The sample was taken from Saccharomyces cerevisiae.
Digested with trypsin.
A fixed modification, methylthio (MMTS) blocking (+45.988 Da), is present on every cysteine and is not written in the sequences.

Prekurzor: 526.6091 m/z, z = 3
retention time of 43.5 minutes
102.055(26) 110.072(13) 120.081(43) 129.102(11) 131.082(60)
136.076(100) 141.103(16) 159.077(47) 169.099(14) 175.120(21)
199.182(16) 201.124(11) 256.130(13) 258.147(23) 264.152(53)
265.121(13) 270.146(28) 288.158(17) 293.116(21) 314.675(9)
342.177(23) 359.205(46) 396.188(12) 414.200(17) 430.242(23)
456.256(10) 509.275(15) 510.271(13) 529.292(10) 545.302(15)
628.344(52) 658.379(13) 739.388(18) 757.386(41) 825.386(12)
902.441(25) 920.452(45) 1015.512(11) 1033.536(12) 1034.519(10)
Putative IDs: {"SAVSSIIYETPAPSR": 0.99}
PTMs: none; Molecular formula: C69H112N18O24; Theoretical neutral mass: 1576.8097 Da; Error: -2.7 ppm; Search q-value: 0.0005; From protein: Acetolactate synthase small subunit, mitochondrial (ILV6, P25605); Protein positions: 58-72; Organism: Saccharomyces cerevisiae; Specificity: one end was not made by the enzyme
Assignments: 136.076 imm Y | 131.082 a2 | 264.152 y5^2 | 628.344 y6 | 159.077 b2 | 359.205 y3 | 920.452 y8 | 757.386 y7 | 270.146 internal TPA | 102.055 imm E | 902.441 y8-H2O | 258.147 b3 | 430.242 y4 | 342.177 y3-NH3 | 293.116 internal YE | 175.120 y1 | 414.200 b5-H2O | 288.158 internal SSI | 141.103 internal PA-CO | 169.099 internal PA | 265.121 internal YE-CO | 658.379 b7 | 510.271 y5-NH3 | 256.130 internal APS | 1033.536 y9 | 201.124 internal SI | 314.675 y6^2